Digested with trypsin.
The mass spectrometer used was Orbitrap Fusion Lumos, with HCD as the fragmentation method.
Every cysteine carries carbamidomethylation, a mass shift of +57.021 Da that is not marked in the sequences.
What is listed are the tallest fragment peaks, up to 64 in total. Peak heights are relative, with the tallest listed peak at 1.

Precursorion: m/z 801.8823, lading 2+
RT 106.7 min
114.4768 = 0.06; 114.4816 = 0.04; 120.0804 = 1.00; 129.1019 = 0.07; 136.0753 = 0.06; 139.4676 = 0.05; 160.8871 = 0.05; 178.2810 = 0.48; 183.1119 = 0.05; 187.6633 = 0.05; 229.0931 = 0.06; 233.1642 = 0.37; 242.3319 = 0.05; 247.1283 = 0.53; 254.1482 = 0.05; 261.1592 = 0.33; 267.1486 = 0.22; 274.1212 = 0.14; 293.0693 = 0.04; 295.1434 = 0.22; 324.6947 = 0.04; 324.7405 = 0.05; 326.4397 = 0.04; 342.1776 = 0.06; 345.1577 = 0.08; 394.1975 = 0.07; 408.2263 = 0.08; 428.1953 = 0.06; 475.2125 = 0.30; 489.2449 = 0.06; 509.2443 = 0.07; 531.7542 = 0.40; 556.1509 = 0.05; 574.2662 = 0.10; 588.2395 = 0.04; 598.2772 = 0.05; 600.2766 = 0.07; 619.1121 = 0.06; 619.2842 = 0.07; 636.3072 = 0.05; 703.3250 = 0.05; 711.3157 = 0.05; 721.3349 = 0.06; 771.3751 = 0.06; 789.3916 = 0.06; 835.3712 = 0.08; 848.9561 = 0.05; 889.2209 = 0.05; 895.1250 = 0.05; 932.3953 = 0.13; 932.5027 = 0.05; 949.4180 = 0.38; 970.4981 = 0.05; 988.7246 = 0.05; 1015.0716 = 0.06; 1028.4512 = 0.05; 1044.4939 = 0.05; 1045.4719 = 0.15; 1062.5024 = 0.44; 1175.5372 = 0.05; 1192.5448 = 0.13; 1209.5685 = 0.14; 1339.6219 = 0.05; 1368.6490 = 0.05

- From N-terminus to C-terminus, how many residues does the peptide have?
  Residue count: 13.

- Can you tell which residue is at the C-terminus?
  Aspartate, D.

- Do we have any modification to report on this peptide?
  No, none.

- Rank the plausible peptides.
  1) LCATQFNNIFFLD: 99%

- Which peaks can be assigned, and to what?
  120.08	imm F
229.09	NN internal
233.16	IF-28 internal
247.13	y2
261.16	IF internal
267.15	FF-28 internal
274.12	b2
295.14	FF internal
342.18	NNI internal
345.16	b3
394.20	y3
408.23	IFF internal
428.20	b4-18
489.24	FNNI internal
574.27	b5
703.33	b6-18
721.33	b6
835.37	b7
932.40	b8-17
949.42	b8
1044.49	b9-18
1045.47	b9-17
1062.50	b9
1192.54	b10-17
1209.57	b10
1339.62	b11-17

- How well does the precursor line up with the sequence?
  Calculation gives m/z 801.8847, hence an error of -3.0 ppm.

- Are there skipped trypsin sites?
  No.